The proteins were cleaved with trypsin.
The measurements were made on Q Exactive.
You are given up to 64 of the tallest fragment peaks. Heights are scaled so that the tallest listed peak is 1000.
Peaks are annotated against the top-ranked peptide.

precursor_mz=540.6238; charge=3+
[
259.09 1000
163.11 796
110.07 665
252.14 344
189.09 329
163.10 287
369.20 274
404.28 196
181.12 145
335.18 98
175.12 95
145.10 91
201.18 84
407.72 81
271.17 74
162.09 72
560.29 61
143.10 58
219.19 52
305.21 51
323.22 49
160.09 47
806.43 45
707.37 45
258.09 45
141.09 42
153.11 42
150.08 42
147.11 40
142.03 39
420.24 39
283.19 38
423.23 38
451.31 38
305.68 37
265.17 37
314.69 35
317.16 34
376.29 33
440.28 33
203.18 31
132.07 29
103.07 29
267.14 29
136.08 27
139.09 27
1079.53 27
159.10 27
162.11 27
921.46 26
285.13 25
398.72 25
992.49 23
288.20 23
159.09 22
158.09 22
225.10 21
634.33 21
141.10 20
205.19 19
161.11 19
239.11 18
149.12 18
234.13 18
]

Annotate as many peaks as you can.
imm. H 110.07 | y1-NH3 158.09 | y1 175.12 | b2 2+ 271.17 | b3-H2O 2+ 305.68 | b3 2+ 314.69 | a1 376.29 | b5-H2O 2+ 398.72 | b1 404.28 | b5 2+ 407.72 | y3 423.23 | y4 560.29 | y5 707.37 | y6 806.43 | y7 921.46 | y8 992.49 | y9 1079.53

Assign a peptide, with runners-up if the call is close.
(itraq8)-VHSADVFHTFR
Reliability: very high, 99%

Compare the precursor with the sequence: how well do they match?
Computed m/z 540.6247, giving -1.7 ppm error.